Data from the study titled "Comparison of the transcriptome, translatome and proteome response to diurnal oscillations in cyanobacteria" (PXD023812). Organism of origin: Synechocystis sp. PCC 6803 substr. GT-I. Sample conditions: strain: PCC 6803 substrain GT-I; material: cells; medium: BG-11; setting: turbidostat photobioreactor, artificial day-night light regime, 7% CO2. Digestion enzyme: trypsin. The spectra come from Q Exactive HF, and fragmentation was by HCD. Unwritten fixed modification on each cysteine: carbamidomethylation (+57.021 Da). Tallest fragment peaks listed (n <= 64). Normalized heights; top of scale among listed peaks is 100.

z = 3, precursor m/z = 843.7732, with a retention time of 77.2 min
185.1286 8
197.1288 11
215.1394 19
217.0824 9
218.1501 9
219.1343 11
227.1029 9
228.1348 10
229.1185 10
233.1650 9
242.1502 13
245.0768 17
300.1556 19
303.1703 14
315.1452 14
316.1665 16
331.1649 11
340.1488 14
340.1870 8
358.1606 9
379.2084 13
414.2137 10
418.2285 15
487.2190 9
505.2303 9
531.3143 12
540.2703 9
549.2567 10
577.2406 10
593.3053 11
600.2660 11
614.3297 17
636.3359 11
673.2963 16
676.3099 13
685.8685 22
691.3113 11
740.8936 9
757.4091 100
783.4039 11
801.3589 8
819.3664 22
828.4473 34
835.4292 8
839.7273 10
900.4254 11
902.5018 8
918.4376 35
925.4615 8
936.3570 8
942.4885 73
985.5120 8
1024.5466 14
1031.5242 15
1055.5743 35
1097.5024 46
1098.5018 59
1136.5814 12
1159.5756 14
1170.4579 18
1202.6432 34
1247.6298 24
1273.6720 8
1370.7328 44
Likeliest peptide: EIDFWQVIQPAFLNAPELAEAK, probability 0.99
PTMs: none
Elemental formula: C119H177N27O34
Share of listed intensity explained: 67%
Bonds covered: 16 of 21
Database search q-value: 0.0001
Protein: Ycf54-like protein (slr1780, P72777)
Location: 64-85
Explained peaks: 185.1286 is internal LA; 215.1394 is a2; 218.1501 is y2; 227.1029 is internal PE; 228.1348 is internal QV; 229.1185 is internal ID; 242.1502 is internal IQ; 315.1452 is internal WQ; 316.1665 is internal PAF; 340.1488 is b3-H2O; 340.1870 is internal PEL; 358.1606 is b3; 379.2084 is y7^2; 414.2137 is internal WQV; 418.2285 is y4; 487.2190 is b4-H2O; 505.2303 is b4; 531.3143 is y5; 540.2703 is internal PELAE; 577.2406 is internal DFWQ; 593.3053 is y11-NH3^2; 614.3297 is internal PAFLNA; 673.2963 is b5-H2O; 685.8685 is y13^2; 691.3113 is b5; 740.8936 is y14-H2O^2; 757.4091 is y7; 801.3589 is b6-H2O; 819.3664 is b6; 828.4473 is y8; 900.4254 is b7-H2O; 918.4376 is b7; 925.4615 is y9-NH3; 942.4885 is y9; 1031.5242 is b8; 1055.5743 is y10; 1159.5756 is b9; 1202.6432 is y11; 1273.6720 is y12; 1370.7328 is y13